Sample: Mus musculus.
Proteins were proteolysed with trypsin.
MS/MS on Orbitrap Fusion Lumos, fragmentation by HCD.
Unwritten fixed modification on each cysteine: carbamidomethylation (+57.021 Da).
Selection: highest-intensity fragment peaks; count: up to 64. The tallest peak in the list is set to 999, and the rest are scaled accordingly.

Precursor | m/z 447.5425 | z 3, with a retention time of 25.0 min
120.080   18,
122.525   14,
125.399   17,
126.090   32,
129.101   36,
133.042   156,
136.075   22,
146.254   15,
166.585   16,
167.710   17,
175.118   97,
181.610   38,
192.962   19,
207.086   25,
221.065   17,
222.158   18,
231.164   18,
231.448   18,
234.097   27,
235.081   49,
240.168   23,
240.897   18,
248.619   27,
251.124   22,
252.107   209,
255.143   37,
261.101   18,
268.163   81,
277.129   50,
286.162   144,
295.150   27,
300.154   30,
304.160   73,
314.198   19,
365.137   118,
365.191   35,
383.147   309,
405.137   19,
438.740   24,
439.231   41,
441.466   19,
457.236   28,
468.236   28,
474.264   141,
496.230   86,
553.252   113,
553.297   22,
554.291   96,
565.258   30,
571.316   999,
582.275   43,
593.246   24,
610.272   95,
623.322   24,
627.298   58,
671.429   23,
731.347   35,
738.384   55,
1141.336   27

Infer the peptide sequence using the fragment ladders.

The precursor at m/z 447.5425, charge 3+, has a neutral mass of 1339.606 Da.

y series, reading in from the C-terminus, initial value water plus a proton (19.018):
y1 175.118: +156.100 = R
y2 304.160: +129.042 = E
y? 474.264: +170.104 = possibly A + V, or G + L/I (order not shown)
y? 571.316: +97.052 = P
y? 731.347: +160.031 = C(+57.02)
Remaining mass between the last y ion and MH+: 609.27 = a gap that this step does not resolve

We read the b series from the N-terminus, starting from a proton (1.007):
b2 252.107: +251.100 = possibly H + N (order not shown)
b3 383.147: +131.040 = M
b4 496.230: +113.083 = L/I
b5 553.252: +57.022 = G
b6 610.272: +57.020 = G

The steps fix [251.100]MLGGCP[170.104]ER, where a mass stands for residues that they leave open. I and L are not distinguished.

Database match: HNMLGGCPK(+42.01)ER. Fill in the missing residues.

The gap of 251.100 is HN, calculated 251.102.
The gap of 170.104 is K(+42.01), calculated 170.106.
Its calculated mass is 1339.613 Da, and the precursor gives 1339.606.

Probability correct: 90%
Peak labels: 175.12 = y(1) | 304.16 = y(2) | 474.26 = y(3) | 571.32 = y(4) | 286.16 = y(4)++ | 731.35 = y(5) | 252.11 = b(2) | 383.15 = b(3) | 496.23 = b(4) | 248.62 = b(4)++ | 553.25 = b(5) | 277.13 = b(5)++ | 610.27 = b(6) | 457.24 = y(3)-NH3 | 554.29 = y(4)-NH3 | 234.10 = b(2)-H2O | 235.08 = b(2)-NH3 | 365.14 = b(3)-H2O | 593.25 = b(6)-NH3 | 468.24 = a(4) | 582.28 = a(6) | 240.17 = internal PK(+42.01)-CO | 268.16 = internal PK(+42.01) | 300.15 = internal K(+42.01)E | 126.09 = imm(K(ac)-NH3) | 133.04 = imm(C(cam))